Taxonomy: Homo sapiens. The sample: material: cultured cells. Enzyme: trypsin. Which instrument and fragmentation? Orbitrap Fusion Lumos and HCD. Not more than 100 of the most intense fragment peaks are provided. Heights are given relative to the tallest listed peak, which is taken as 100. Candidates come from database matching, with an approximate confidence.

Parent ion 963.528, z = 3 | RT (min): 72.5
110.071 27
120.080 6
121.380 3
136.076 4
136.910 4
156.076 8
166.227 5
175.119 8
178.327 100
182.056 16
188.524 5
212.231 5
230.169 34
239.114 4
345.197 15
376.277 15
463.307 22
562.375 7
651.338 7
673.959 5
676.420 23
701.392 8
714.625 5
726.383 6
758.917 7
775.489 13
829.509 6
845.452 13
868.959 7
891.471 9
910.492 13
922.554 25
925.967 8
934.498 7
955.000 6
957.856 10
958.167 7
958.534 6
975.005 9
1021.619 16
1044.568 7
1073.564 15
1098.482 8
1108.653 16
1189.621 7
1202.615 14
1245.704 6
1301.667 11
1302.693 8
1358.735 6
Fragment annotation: y1 +K[+229.1629] (376.277); y2 +S (463.307); y3 +V (562.375); y4 +N (676.420); y5 +V (775.489); y6 +F (922.554); y7 +V (1021.619); y8 +S (1108.653); y9 +H (1245.704); b6 (845.452); b7 +L (958.534); b8 +D (1073.564); b9 +E (1202.615); b10 +V (1301.667); b10^2 (651.338); b15^2 (934.498); b15-17^2 (925.967); b16-18^2 (975.005); prec-17^3 (957.856); internal-TH (239.114); immonium H (110.071); immonium F (120.080); whole tag (230.169)
Ranked matches:
#1 SGVEK[+229.1629]DLDEVLQTHSVFVNVSK[+229.1629] (confidence 99%)
Mods: a TMT 6/10/11-plex tag on K5 and a TMT 6/10/11-plex tag on K22; Theoretical neutral mass: 2887.5697 Da; Matched intensity: 52%; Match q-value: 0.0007; Protein match: Ribosome maturation protein SBDS (SBDS, Q9Y3A5); Residues: 41-62; Protein's organism: Homo sapiens